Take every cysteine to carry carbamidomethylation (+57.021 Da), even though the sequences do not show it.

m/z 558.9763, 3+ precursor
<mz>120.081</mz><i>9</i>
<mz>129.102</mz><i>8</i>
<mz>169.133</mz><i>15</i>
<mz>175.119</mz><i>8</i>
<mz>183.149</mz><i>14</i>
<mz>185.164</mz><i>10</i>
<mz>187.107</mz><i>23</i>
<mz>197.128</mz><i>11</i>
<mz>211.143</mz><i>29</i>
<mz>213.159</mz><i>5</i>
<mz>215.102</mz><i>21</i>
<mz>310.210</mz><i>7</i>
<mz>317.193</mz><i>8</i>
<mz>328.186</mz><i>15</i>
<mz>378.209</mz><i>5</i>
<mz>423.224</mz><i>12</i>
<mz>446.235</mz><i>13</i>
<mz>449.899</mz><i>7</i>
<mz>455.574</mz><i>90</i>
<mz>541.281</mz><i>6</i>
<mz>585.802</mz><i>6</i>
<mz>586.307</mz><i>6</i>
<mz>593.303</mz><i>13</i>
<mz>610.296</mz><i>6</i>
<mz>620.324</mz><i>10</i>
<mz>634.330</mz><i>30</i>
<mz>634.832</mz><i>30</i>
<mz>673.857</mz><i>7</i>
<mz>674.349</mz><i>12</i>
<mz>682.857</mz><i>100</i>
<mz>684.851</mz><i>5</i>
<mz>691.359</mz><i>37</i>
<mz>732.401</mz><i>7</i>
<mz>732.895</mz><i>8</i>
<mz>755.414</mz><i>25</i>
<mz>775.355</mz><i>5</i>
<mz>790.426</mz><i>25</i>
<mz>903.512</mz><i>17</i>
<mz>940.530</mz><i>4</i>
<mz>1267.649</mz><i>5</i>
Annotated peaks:
- 634.832: y11++
- 211.143: b2+
- 755.414: y6+
- 183.149: a2+
- 175.119: y1+
- 732.895: y13++
- 310.210: b3+
- 586.307: y10++
- 378.209: y6++
- 940.530: y8+
ID: IPVPPACGKPQQLNR
Confidence: 0.99
Modified residues: only the fixed ones | Formula: C73H123N23O20S | Calculated monoisotopic mass: 1673.9035 Da | Precursor mass error: +2.1 ppm | Matched intensity: 20% | Bonds covered: 7 of 14 | Protein's organism: Homo sapiens | Residues the ladder does not order: I1-P2, A6-C7, G8-K9, P10-N14

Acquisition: Sample origin: Homo sapiens. The proteins had been digested by trypsin. Dissociation method: HCD.